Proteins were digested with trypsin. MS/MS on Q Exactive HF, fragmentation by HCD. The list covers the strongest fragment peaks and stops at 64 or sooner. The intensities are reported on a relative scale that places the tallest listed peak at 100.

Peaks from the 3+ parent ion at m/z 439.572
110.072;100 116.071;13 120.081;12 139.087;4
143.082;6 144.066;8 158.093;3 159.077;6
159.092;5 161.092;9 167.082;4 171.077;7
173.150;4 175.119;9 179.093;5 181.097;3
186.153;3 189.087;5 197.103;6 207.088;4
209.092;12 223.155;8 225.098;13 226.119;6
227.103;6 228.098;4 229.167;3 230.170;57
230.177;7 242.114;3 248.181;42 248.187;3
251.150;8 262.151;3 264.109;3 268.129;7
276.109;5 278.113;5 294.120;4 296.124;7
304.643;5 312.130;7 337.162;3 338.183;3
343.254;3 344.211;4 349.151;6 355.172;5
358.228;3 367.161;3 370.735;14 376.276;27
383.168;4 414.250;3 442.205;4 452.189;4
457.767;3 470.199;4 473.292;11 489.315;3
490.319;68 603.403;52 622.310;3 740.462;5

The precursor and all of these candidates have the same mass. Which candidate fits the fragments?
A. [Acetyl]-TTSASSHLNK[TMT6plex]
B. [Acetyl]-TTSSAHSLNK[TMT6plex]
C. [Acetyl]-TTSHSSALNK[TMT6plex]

The answer is A.

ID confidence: 99%
Peak annotations: [(376.276, "y1"), (490.319, "y2"), (603.403, "y3"), (740.462, "y4"), (370.735, "y4^2+"), (414.250, "y5^2+"), (457.767, "y6^2+"), (144.066, "b1"), (473.292, "y2-NH3"), (227.103, "b2-H2O"), (116.071, "a1"), (159.077, "int SA"), (161.092, "int TS-CO"), (171.077, "int TS-H2O"), (189.087, "int TS"), (197.103, "int SH-CO"), (207.088, "int SH-H2O"), (223.155, "int HL-CO"), (225.098, "int SH"), (251.150, "int HL"), (294.120, "int SSH-H2O"), (312.130, "int SSH"), (338.183, "int SHL"), (383.168, "int ASSH"), (110.072, "Imm-H"), (230.170, "intact tag")]